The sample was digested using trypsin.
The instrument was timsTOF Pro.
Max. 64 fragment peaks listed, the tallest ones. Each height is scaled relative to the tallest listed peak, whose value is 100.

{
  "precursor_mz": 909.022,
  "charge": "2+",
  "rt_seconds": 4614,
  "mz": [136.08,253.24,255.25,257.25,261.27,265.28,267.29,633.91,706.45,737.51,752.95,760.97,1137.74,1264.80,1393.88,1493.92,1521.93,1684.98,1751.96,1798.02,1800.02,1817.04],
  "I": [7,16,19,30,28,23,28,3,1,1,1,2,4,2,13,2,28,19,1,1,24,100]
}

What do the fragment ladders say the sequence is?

Charge 2+ and m/z 909.022 put the neutral mass of the precursor at 1816.029 Da.

b ladder, starting at 1.007 for a proton, read from the N-terminus:
b1 737.51: +736.50 = K(+304.21) with the terminal +304.21
b? 1137.74: +400.23 = a stretch that the mass alone does not identify
b? 1393.88: +256.14 = a stretch that the mass alone does not identify
b? 1521.93: +128.05 = Q
b? 1684.98: +163.05 = Y
Subtracting water and the last b ion from MH+: 114.05 = N

Putting the steps together: [+304.2071]-K[+304.2071][gap 400.23][gap 256.14]QYN. This is not a full sequence.

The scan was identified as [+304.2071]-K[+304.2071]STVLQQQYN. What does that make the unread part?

400.23 = STVL (calculated 400.232)
256.14 = QQ (calculated 256.117)
The peptide's calculated mass is 1816.034 Da.

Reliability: 0.99
Peaks accounted for:
imm. Y: 136.08
b1: 737.51
b8-NH3++: 752.95
b5: 1137.74
b7: 1393.88
a8: 1493.92
b8: 1521.93
b9: 1684.98
parent: 1817.04